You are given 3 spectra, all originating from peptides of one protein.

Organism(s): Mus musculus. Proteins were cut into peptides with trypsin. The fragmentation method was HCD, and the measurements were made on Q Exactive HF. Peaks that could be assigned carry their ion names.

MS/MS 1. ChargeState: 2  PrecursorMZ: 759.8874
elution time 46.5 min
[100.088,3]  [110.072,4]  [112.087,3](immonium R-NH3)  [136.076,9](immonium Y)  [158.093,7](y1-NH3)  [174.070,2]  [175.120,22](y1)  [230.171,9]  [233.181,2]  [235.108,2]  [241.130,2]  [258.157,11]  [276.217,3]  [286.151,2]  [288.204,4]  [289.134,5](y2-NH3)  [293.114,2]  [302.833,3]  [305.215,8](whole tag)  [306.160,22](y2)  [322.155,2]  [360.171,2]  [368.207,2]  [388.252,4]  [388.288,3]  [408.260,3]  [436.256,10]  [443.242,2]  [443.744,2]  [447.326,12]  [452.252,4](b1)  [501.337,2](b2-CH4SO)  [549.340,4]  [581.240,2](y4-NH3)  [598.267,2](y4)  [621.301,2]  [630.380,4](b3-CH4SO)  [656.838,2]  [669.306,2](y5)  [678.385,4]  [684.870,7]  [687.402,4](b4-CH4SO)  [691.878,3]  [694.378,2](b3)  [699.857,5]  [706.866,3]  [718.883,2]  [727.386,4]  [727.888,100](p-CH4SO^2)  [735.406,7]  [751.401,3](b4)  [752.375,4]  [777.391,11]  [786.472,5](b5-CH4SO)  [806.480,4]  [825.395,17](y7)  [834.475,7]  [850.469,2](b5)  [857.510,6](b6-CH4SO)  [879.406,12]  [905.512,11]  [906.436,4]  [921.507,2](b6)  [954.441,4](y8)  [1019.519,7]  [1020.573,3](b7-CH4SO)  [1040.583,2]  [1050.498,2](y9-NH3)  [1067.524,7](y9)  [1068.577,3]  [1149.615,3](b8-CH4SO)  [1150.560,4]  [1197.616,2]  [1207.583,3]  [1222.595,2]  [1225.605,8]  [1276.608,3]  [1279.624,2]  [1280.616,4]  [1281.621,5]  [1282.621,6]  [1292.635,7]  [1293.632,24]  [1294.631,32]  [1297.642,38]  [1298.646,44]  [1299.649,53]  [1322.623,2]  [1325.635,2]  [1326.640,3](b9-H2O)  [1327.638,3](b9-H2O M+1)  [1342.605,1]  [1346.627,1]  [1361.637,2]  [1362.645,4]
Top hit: [TMTpro]-M[Oxidation]IEGVAYEMR
How sure: 99%

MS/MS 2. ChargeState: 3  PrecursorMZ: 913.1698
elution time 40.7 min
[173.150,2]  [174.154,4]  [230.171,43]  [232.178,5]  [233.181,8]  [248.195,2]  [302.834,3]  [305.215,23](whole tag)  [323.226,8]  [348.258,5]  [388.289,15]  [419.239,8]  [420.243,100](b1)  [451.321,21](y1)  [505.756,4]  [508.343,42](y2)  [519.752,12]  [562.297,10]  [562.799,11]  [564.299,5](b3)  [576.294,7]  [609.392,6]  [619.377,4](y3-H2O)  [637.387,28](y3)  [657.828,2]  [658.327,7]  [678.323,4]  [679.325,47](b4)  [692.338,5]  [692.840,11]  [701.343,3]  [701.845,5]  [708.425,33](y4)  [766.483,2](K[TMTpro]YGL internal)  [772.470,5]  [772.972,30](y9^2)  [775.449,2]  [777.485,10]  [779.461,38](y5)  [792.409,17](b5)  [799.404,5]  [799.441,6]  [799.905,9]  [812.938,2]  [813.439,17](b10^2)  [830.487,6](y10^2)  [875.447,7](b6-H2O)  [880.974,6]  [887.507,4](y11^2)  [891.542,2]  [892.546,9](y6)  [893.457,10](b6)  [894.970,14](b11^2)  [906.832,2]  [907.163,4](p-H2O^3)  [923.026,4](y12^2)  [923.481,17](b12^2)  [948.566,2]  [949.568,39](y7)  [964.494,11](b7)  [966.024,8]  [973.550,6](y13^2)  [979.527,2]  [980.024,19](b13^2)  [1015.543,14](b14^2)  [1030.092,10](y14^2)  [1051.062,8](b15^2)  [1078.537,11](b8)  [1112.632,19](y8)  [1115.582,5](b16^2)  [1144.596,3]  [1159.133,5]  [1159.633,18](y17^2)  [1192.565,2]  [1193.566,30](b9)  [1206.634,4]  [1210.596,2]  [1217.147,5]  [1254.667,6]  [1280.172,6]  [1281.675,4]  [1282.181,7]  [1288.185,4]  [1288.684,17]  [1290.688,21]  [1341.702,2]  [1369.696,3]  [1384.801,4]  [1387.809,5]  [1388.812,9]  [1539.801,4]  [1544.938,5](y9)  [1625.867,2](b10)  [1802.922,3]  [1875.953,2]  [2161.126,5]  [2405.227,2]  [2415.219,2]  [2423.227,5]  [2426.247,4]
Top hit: [TMTpro]-DGSDITANDK[TMTpro]YGLAAEGK[TMTpro]
How sure: 99%

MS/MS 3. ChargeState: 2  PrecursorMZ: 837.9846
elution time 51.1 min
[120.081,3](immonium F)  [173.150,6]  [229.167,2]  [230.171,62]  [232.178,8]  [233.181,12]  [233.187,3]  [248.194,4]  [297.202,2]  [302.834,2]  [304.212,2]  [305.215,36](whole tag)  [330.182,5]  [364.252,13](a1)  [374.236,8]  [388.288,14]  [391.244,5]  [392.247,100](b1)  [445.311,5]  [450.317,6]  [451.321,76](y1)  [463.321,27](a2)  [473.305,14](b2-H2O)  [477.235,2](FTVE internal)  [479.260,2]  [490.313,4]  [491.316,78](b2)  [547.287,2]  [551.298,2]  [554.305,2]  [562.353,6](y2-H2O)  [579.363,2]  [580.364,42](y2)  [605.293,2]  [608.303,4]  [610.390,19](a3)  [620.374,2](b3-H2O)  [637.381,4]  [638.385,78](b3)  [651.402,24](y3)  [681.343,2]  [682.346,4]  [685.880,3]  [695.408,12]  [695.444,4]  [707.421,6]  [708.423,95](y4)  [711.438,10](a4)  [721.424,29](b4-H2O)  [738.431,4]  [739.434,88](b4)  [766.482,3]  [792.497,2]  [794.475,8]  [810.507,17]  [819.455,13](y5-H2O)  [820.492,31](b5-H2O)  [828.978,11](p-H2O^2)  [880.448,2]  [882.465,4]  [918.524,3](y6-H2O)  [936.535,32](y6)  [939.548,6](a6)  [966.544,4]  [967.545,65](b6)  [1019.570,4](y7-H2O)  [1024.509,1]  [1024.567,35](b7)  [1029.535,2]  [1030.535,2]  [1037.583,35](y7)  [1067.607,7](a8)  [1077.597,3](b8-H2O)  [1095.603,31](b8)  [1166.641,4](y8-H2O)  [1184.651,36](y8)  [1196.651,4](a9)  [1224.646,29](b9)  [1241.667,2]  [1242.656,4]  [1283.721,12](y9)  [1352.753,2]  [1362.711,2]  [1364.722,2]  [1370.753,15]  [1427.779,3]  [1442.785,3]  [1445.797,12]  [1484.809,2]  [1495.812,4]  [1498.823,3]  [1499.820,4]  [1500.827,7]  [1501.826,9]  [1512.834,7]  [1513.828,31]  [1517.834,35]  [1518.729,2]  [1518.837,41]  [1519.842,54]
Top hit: [TMTpro]-SVFTVEGAEK[TMTpro]
How sure: 99%

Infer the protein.
Myosin-binding protein C, cardiac-type (Mybpc3, O70468).

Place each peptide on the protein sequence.
DGSDITANDKYGLAAEGK (45-62), SVFTVEGAEK (730-739), MIEGVAYEMR (832-841).

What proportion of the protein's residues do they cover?
38 out of 1270 residues (3%).